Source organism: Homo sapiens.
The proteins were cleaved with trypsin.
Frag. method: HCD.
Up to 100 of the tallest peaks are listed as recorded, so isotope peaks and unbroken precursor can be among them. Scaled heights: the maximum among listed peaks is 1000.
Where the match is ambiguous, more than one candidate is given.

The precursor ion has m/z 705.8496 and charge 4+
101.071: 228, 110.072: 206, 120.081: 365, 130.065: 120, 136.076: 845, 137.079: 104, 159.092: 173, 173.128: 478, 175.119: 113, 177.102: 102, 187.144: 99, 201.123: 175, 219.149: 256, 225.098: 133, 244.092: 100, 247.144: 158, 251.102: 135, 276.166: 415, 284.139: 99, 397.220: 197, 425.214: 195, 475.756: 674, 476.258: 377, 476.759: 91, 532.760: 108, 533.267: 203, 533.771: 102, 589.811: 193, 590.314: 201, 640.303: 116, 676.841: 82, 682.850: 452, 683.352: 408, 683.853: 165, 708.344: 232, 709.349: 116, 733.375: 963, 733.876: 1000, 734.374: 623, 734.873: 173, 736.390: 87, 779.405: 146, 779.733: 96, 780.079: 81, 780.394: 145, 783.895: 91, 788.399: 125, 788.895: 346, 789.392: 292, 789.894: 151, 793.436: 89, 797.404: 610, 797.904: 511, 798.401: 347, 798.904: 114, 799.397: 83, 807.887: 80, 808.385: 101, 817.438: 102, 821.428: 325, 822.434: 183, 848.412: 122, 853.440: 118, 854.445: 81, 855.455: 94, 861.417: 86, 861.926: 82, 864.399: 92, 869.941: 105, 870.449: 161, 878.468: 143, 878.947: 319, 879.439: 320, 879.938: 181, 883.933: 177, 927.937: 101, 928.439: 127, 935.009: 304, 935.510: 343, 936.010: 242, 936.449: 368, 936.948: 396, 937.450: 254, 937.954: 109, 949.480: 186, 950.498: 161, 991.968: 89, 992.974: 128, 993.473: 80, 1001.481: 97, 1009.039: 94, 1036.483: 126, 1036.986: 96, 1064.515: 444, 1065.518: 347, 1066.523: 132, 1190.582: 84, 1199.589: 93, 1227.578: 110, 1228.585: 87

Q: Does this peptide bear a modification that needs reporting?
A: Nope.

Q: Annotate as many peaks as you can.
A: 175.119 y1 +R | 276.166 y2 +T | 950.498 y7 | 475.756 y7 2+ | 533.267 y8 2+ +D | 589.811 y9 2+ +L | 682.850 y10 2+ +W | 733.375 y11 2+ +T | 797.404 y12 2+ +Q | 936.449 y14 2+ +DY | 201.123 b2 +SL | 425.214 b4 +SH | 708.344 b6 +PW | 821.428 b7 +L | 949.480 b8 +Q | 1064.515 b9 +D | 532.760 b9 2+ | 1227.578 b10 +Y | 788.399 y12-H2O 2+ | 788.895 y12-NH3 2+ | 927.937 y14-NH3 2+ | 991.968 y15-NH3 2+ | 173.128 a2 | 397.220 a4 | 793.436 a7 | 1199.589 a10 | 225.098 internal-SH | 244.092 internal-QD | 284.139 internal-PW | 101.071 immonium Q | 110.072 immonium H | 120.081 immonium F | 136.076 immonium Y | 159.092 immonium W | 137.079 immonium Y iso1 | 476.258 y7 2+ iso1 | 476.759 y7 2+ iso2 | 533.771 y8 2+ iso1 | 590.314 y9 2+ iso1 | 683.352 y10 2+ iso1 | 683.853 y10 2+ iso2 | 709.349 b6 iso1 | 733.876 y11 2+ iso1 | 734.374 y11 2+ iso2 | 734.873 y11 2+ iso3 | 789.392 y12-NH3 2+ iso1 | 789.894 y12-NH3 2+ iso2 | 797.904 y12 2+ iso1 | 798.401 y12 2+ iso2 | 798.904 y12 2+ iso3 | 822.434 b7 iso1 | 928.439 y14-NH3 2+ iso1 | 936.948 y14 2+ iso1 | 937.450 y14 2+ iso2 | 937.954 y14 2+ iso3 | 1065.518 b9 iso1 | 1066.523 b9 iso2 | 1228.585 b10 iso1

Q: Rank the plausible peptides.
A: SLSHPWLQDYQTWLDLREFETR
Confidence: almost certain

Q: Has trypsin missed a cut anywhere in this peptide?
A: 1 (after R17).

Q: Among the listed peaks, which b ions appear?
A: b2, b4, b6, b7, b8, b9 and b10.